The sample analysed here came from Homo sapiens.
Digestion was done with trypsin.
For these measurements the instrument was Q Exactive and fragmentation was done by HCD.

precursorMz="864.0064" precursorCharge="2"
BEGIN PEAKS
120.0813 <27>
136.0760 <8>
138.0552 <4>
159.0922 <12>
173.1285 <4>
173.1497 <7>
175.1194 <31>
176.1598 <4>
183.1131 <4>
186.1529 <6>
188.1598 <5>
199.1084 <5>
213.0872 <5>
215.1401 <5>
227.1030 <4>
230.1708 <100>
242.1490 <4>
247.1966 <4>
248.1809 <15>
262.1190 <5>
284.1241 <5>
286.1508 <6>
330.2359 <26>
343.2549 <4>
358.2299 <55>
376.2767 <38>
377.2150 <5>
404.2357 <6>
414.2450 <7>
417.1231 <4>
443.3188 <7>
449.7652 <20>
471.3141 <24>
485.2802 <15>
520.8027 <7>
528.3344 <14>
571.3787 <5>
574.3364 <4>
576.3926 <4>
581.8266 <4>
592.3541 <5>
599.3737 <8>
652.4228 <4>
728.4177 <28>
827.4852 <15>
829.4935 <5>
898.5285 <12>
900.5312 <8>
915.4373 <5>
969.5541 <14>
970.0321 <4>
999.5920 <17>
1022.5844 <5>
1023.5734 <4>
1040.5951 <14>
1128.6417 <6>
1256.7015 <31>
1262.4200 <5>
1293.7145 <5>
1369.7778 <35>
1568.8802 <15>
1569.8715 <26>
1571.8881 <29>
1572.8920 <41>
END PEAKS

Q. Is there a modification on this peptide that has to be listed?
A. Yes, the peptide bears a TMT 6/10/11-plex tag on the N-terminus.

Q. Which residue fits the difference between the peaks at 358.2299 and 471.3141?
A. The gap is 113.0842, which matches leucine or isoleucine (L/I), residue mass 113.0841.

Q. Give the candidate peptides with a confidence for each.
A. [TMT6plex]-QLGAEVAAALASLQR
Estimated probability: 0.99
Alternative assignments: none

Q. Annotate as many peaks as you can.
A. 175.1194: y1, 230.1708: cleaved tag, 242.1490: int(LQ), 286.1508: y2-NH3, 330.2359: a1, 358.2299: b1, 443.3188: a2, 471.3141: b2, 485.2802: y4-H2O, 528.3344: b3, 571.3787: a4, 574.3364: y5, 599.3737: b4, 728.4177: b5, 827.4852: b6, 829.4935: y8, 898.5285: b7, 900.5312: y9, 969.5541: b8, 999.5920: y10, 1022.5844: b9-H2O, 1023.5734: b9-NH3, 1040.5951: b9, 1128.6417: y11, 1256.7015: y13, 1369.7778: y14

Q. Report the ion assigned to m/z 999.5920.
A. At m/z 999.5920: y10, corresponding to the last 10 residues (VAAALASLQR), charge 1+.